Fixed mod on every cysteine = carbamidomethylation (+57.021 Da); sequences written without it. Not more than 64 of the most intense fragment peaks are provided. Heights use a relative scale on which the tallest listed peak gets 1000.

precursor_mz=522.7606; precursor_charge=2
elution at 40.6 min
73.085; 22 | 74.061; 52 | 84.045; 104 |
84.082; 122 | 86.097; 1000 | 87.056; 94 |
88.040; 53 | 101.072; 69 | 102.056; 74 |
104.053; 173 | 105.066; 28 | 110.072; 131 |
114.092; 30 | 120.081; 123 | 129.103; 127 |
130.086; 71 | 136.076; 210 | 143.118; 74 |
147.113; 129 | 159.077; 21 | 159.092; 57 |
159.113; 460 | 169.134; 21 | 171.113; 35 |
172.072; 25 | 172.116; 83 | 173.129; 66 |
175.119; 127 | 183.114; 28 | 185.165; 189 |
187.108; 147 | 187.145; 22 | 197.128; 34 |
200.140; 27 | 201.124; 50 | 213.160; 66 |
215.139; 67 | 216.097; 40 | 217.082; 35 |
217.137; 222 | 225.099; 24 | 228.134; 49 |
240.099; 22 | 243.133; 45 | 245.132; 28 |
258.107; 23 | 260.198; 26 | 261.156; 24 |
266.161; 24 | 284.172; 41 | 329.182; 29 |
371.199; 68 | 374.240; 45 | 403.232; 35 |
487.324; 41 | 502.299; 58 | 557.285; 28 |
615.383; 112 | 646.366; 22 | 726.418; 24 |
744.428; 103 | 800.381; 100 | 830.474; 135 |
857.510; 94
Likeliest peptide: MLGWWSHK (confident, 98%)
Elemental formula: C50H69N13O10S | Error: +5.3 ppm | Explained intensity: 41% | Bond coverage: 5 of 7 | Order not fixed by the main ion series: M1-L2, G3-W4
Labelled peaks: y1 147.113, y2 284.172, y3 371.199, y4 557.285, y6 800.381, b2 245.132, y1-H2O 129.103, y1-NH3 130.086, y2-H2O 266.161, a2 217.137, K-NH3 immonium 84.082, L/I immonium 86.097, M immonium 104.053, H immonium 110.072, W immonium 159.092
Another precursor seems to contribute: SVIEQLNLK, 2+, precursor 522.31. Ions: b2 187.108, y2 260.198, y3 374.240, y4 487.324, y5 615.383, y6 744.428, y7 857.510

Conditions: Enzyme: trypsin. Frag. method: HCD.